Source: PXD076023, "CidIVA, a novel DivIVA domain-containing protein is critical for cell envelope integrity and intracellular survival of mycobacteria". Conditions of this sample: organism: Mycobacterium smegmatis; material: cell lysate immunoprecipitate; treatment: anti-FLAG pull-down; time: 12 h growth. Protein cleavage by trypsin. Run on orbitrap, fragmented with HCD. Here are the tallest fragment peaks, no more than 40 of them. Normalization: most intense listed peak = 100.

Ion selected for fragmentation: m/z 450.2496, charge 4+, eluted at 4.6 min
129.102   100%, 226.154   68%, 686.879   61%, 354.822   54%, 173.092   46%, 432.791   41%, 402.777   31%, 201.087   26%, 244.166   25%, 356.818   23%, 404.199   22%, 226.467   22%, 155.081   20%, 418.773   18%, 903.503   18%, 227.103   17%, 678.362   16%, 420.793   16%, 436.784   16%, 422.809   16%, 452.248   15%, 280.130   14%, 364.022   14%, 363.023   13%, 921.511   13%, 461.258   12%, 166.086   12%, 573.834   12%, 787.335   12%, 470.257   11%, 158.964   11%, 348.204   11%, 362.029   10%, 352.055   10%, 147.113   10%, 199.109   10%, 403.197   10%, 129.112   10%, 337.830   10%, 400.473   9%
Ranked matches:
- AEPKPEPKPEPKPEPK 0.80
- PEPKAEPKPEPKPEPK 0.20
Another sequence also explains some of the peaks.
Neutral mass: 1796.969 Da
Fragment assignments (top candidate): 129.102 is y1-H2O, 226.154 is y2-H2O, 686.879 is y12++, 173.092 is a2, 201.087 is b2, 244.166 is y2, 903.503 is y8-H2O, 678.362 is y12-NH3++, 452.248 is y4-H2O, 280.130 is b3-H2O, 921.511 is y8, 461.258 is y8++, 573.834 is y10++, 470.257 is y4, 348.204 is y6++, 147.113 is y1